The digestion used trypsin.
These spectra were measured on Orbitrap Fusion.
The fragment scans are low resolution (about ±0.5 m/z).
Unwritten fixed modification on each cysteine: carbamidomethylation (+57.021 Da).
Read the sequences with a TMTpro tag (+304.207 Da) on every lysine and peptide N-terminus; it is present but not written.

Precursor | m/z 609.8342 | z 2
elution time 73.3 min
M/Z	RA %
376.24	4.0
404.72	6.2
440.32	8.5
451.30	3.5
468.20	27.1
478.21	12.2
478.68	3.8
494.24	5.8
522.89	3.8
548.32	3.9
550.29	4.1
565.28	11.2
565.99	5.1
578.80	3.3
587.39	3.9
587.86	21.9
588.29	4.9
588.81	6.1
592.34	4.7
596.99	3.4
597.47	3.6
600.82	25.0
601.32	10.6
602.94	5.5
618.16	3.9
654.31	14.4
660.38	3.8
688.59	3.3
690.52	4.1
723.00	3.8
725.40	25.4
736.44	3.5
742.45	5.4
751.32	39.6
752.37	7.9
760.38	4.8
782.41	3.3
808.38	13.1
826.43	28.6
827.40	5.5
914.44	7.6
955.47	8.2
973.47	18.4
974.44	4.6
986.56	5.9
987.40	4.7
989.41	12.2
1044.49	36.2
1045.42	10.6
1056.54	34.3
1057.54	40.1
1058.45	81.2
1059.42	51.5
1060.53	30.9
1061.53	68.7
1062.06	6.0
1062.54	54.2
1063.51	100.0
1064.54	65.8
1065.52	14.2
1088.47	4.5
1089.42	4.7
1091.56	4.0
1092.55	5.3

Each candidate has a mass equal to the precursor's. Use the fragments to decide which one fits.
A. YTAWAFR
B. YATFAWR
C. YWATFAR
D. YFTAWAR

Answer: C
Matches (b and y ions) = 5 for A, 4 for B, 10 for C and 5 for D.

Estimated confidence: 99%
Explained peaks:
| m/z | ion |
|---|---|
| 494.24 | y4 |
| 565.28 | y5 +A |
| 751.32 | y6 +W |
| 468.20 | b1 +Y |
| 654.31 | b2 +W |
| 725.40 | b3 +A |
| 826.43 | b4 +T |
| 973.47 | b5 +F |
| 1044.49 | b6 +A |
| 548.32 | y5-NH3 |
| 808.38 | b4-H2O |
| 955.47 | b5-H2O |
| 440.32 | a1 |
| 600.82 | prec-H2O++ |
| 752.37 | y6 isotope |
| 827.40 | b4 isotope |
| 974.44 | b5 isotope |
| 1045.42 | b6 isotope |